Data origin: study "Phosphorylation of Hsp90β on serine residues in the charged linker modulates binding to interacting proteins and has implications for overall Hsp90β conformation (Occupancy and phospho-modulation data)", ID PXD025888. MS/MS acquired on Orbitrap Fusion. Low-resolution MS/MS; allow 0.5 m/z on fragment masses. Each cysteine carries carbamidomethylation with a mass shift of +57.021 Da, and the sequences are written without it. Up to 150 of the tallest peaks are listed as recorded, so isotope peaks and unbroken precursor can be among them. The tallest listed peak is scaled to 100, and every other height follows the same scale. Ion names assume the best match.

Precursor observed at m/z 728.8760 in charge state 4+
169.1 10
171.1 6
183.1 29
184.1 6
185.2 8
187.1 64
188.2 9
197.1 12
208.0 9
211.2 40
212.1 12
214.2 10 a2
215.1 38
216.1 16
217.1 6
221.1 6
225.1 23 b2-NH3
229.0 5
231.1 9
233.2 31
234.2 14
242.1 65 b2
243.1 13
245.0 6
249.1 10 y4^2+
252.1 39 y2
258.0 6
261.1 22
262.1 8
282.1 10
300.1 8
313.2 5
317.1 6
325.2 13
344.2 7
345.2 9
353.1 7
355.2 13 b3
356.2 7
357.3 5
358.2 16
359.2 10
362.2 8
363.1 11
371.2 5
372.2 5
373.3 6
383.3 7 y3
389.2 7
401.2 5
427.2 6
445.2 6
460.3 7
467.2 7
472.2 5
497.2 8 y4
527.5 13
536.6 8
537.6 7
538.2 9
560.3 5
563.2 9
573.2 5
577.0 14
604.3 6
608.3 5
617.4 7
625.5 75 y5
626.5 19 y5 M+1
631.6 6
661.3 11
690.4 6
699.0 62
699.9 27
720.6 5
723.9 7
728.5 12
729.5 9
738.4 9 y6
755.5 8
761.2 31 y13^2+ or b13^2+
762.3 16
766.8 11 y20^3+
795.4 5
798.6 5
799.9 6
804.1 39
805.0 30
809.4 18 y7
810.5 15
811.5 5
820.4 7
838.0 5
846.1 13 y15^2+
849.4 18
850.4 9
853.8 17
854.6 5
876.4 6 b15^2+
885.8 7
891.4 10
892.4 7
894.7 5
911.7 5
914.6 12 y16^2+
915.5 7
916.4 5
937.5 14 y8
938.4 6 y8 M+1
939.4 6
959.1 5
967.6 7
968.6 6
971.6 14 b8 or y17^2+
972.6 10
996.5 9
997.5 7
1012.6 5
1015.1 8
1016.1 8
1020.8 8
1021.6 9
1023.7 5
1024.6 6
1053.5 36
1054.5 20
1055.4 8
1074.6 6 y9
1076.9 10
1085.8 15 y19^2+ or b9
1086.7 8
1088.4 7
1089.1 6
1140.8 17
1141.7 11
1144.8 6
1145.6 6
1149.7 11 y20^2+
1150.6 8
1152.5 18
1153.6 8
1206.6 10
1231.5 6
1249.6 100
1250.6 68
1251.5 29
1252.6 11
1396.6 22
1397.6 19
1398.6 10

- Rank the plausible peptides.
  * LQLFIQEVNHAVEETSHQALQNMPK(+8.01) (firm)

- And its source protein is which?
  Conserved oligomeric Golgi complex subunit 7 (COG7, P83436), residues 44 to 68.

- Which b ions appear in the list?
  b2, b3 and b15.